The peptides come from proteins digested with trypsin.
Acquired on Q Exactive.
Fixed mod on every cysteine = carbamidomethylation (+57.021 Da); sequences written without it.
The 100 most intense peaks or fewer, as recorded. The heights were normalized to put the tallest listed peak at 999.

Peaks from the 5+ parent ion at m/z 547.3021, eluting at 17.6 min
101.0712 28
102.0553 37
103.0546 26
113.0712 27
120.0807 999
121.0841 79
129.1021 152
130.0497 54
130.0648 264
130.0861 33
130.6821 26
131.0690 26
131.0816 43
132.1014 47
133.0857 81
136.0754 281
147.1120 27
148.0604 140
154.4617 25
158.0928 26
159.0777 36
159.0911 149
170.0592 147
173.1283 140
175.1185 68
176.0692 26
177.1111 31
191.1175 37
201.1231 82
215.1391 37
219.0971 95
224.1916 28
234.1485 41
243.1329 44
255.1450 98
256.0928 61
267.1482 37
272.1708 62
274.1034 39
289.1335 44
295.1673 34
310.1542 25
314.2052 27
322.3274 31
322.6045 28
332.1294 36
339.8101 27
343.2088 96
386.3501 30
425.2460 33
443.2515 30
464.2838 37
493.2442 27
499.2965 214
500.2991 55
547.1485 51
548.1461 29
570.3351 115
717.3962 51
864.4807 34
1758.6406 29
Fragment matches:
mz,ion
175.12,y1 +R
272.17,y2 +P
343.21,y3 +A
499.30,y5 +GV
570.34,y6 +A
717.40,y7 +F
864.48,y8 +F
201.12,b2 +SL
314.21,b3 +L
443.25,b4 +E
158.09,y1-17
255.15,y2-17
173.13,a2
131.08,int. SA-28
159.08,int. SA
215.14,int. LE-28
243.13,int. LE
332.13,int. MAE
464.28,int. PPLGV
102.06,imm. E
120.08,imm. F
121.08,imm. F M+1
500.30,y5 M+1
Putative peptide: SLLEVMAEFPSAKPPLGVFFAGVAPR with an M+2 precursor
Match confidence: fairly high, 90%
Modifications: none
Monoisotopic mass: 2729.4615 Da
Intensity explained: 51%
Neutral mass: 2731.474 Da (M+2 peak)
Residues whose order the peaks leave open: S1-L2, V5-V18, G22-V23